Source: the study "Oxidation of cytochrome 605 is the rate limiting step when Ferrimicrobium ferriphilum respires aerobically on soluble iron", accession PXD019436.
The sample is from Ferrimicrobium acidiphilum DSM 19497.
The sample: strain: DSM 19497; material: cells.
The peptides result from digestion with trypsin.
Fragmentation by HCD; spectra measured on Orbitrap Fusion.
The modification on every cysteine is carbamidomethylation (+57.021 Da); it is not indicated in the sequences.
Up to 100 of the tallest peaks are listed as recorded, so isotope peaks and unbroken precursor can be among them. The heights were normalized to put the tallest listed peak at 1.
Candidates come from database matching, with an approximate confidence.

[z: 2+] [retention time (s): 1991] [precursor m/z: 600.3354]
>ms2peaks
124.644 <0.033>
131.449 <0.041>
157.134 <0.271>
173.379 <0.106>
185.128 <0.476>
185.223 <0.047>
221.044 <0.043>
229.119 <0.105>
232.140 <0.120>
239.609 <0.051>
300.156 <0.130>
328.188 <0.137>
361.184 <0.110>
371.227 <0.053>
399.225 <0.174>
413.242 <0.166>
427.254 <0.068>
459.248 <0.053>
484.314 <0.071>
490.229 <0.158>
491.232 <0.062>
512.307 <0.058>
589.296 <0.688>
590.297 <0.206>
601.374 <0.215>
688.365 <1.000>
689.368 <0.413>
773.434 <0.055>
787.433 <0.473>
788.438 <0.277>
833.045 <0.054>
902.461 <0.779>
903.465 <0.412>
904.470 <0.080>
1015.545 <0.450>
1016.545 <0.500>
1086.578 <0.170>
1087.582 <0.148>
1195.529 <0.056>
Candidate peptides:
* LALDVVVEQ(deam)GR, 99%
Molecular formula: C52H90N14O18 | Monoisotopic mass: 1198.6558 Da | Bond coverage: 9 of 10 | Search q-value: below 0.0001 | Source protein: DNA-directed RNA polymerase subunit alpha (rpoA, A0A0D8FWV2) | Residues: 135-145 | Precursor neutral mass: 1198.656 Da | Order taken from the database: G10-R11
What each peak is: y6 688.37; y8 902.46; y5 589.30; y9 isotope 1016.55; b2 185.13; y7 787.43; y9 1015.55; y6 isotope 689.37; y8 isotope 903.47; y7 isotope 788.44; a2 157.13; y5 isotope 590.30; internal ALDV 399.23; y10 1086.58; b4 413.24; y4 490.23; y10 isotope 1087.58; internal LDV 328.19; internal ALD 300.16; y2 232.14; y3 361.18; internal LD 229.12; y8 2nd isotope 904.47; a5 484.31; internal LDVV 427.25; y4 isotope 491.23; b5 512.31